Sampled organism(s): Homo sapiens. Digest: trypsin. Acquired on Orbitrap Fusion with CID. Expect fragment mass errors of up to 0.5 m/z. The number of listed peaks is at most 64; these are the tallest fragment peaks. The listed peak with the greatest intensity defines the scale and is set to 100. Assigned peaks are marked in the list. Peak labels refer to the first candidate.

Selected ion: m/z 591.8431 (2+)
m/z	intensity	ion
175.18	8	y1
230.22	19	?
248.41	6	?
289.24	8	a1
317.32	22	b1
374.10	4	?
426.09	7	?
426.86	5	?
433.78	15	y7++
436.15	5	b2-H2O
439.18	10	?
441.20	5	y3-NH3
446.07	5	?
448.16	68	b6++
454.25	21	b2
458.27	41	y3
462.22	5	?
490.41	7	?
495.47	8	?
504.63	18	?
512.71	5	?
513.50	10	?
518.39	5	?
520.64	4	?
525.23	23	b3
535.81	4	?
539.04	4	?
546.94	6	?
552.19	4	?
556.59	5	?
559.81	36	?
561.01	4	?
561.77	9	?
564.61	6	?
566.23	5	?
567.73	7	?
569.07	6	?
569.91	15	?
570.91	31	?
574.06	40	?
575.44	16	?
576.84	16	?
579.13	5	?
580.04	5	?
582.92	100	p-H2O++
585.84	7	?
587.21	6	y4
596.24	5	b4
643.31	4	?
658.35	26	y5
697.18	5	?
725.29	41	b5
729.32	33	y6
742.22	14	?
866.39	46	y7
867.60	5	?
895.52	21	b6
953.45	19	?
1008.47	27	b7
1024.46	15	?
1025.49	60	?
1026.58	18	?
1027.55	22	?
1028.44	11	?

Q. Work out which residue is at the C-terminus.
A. Residue: arginine (R).

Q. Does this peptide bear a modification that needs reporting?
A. Yes, it carries a TMT 6/10/11-plex tag on the N-terminus and acetylation on K6.

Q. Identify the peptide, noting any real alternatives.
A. (+229.16)-SHAAEK(+42.01)LR
ID confidence: firm

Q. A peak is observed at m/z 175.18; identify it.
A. m/z 175.18 corresponds to y1, i.e. the last residue (R), charge 1+.

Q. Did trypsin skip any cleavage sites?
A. None were missed.

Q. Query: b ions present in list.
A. b1, b2, b3, b4, b5, b6 and b7.